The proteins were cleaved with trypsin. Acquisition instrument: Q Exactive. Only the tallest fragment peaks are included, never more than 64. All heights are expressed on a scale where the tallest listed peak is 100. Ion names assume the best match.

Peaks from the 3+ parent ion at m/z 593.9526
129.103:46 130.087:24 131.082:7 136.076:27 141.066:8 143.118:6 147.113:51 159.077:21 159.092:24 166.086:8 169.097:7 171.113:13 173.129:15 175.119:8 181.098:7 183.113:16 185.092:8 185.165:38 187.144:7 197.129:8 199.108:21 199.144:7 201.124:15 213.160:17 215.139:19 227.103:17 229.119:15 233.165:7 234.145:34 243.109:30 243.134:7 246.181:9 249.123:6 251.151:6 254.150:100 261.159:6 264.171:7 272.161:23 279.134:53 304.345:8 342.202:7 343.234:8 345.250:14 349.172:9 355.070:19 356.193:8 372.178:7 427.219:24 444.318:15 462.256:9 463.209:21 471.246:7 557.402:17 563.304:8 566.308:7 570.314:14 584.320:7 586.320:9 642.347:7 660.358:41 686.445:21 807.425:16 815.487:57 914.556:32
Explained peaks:
- 147.113: y1+ +K
- 234.145: y2+ +S
- 349.172: y3+ +D
- 462.256: y4+ +I
- 563.304: y5+ +T
- 660.358: y6+ +P
- 807.425: y7+ +F
- 243.109: b3+ +GGQ
- 356.193: b4+ +L
- 129.103: y1-H2O+
- 130.087: y1-NH3+
- 166.086: y3-H2O++
- 642.347: y6-H2O+
- 427.219: int. PTID
Best match: GGQLFEDPEFPTIDSK [almost certain]
Molecular formula: C80H118N18O28 | Precursor mass error: -0.2 ppm | Backbone bonds with an ion: 9 of 15 | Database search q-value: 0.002 | Order not fixed by the main ion series: G1-Q3, F5-E9